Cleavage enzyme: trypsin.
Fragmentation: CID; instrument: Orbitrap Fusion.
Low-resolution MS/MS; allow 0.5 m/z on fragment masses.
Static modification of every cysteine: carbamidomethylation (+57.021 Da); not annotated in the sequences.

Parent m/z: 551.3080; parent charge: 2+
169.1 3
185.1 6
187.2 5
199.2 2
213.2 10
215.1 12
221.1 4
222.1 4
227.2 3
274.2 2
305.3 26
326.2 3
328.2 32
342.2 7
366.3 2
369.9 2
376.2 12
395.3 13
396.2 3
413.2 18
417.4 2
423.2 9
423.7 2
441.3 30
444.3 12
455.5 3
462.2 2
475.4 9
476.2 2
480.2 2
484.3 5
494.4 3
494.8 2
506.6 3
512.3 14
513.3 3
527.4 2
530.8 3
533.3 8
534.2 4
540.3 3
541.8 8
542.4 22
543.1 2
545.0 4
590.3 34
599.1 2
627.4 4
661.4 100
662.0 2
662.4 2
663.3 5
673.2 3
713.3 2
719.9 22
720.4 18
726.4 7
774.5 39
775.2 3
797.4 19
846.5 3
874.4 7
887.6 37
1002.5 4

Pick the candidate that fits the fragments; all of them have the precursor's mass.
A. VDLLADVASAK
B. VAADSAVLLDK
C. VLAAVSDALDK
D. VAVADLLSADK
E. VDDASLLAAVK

A.

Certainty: 99%
Marked peaks:
m/z 187.2: a2
m/z 215.1: b2
m/z 305.3: y3
m/z 328.2: b3
m/z 376.2: y4
m/z 413.2: a4
m/z 423.2: b4-H2O
m/z 441.3: b4
m/z 444.3: y9^2+
m/z 475.4: y5
m/z 476.2: y5 isotope
m/z 494.4: b5-H2O
m/z 512.3: b5
m/z 513.3: b5 isotope
m/z 542.4: prec-H2O^2+
m/z 590.3: y6
m/z 627.4: b6
m/z 661.4: y7
m/z 726.4: b7
m/z 774.5: y8
m/z 797.4: b8
m/z 887.6: y9
m/z 1002.5: y10